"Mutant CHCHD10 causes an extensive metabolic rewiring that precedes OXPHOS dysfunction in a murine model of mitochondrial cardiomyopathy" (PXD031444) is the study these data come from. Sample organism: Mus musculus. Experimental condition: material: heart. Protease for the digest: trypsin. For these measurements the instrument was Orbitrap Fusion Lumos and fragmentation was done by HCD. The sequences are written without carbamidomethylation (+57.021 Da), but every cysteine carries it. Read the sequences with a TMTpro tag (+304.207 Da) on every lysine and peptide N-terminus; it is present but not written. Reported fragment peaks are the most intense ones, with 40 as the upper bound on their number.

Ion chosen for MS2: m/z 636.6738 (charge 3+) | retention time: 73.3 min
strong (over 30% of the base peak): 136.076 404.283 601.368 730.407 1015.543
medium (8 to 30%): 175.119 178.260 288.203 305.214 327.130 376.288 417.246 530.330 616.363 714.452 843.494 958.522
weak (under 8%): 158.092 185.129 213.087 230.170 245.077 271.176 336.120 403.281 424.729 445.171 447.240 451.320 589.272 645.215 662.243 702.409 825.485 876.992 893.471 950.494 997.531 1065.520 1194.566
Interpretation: VPDNYGDEIAIELR
How sure: 99%
Calculated monoisotopic mass: 1906.9961 Da | Precursor mass error: +1.8 ppm | Intensity explained: 90% | Bond coverage: 12 of 13 | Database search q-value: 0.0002 | Organism: Mus musculus | Stretches of unproven order: P2-D3
Labelled peaks: 136.076 -> immonium Y | 158.092 -> y1-NH3 | 175.119 -> y1 | 185.129 -> internal-IA | 213.087 -> internal-PD | 245.077 -> internal-DE | 271.176 -> y2-NH3 | 288.203 -> y2 | 305.214 -> whole tag | 327.130 -> internal-PDN | 336.120 -> internal-YGD | 376.288 -> a1 | 404.283 -> b1 | 417.246 -> y3 | 530.330 -> y4 | 601.368 -> y5 | 616.363 -> b3 | 662.243 -> internal-PDNYGD | 702.409 -> a4 | 714.452 -> y6 | 730.407 -> b4 | 825.485 -> y7-H2O | 843.494 -> y7 | 893.471 -> b5 | 950.494 -> b6 | 958.522 -> y8 | 997.531 -> y9-H2O | 1015.543 -> y9 | 1065.520 -> b7 | 1194.566 -> b8